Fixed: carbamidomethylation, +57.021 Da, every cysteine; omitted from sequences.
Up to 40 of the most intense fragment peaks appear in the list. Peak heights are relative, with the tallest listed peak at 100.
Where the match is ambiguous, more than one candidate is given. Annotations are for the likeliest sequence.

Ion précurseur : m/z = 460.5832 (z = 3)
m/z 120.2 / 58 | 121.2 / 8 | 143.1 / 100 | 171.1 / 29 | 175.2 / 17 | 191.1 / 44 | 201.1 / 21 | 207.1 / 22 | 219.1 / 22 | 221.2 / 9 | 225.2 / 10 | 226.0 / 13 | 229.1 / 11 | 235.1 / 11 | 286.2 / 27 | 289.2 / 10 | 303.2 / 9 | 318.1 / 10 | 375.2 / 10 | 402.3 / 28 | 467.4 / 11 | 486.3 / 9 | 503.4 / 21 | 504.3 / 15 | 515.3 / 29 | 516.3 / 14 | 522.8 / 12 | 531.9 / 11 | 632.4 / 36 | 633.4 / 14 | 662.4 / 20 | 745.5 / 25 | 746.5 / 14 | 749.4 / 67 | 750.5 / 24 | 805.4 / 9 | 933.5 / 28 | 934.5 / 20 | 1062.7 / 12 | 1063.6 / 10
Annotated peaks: y2 +RK 303.2; y4 +SI 503.4; y5 +E 632.4; y6 +L 745.5; y8 +GM 933.5; y8^2+ 467.4; y9 +E 1062.7; y9^2+ 531.9; b2 +FA 219.1; y2-17 286.2; y9-18^2+ 522.8; b2-18 201.1; a2 191.1; b3 or b6^2+ 318.1; b5-18 or y4-17 486.3; immonium F 120.2; y5 isotope 633.4; y6 isotope 746.5; y8 isotope 934.5; y9 isotope 1063.6
Peptide call: FAVEGMLESIRK
Confidence in the match: 0.99
Other candidates: none
Modified residues: none
Monoisotopic mass: 1378.7279 Da
Error: -0.1 ppm
Bond coverage: 7 of 11
Neutral mass: 1378.728 Da
Residues the ladder does not order: F1-A2, G5-M6, S9-I10, R11-K12

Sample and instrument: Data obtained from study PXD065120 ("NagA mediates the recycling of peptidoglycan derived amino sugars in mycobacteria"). Sample organism: Mycolicibacterium smegmatis. Sample conditions: material: whole cells; medium: Middlebrook 7H9; time: mid-exponential phase (OD600 0.8); genotype: wild type. Proteolysis: trypsin. Instrument for these spectra: Orbitrap Fusion. Fragment masses are of low resolution, good to about 0.5 m/z.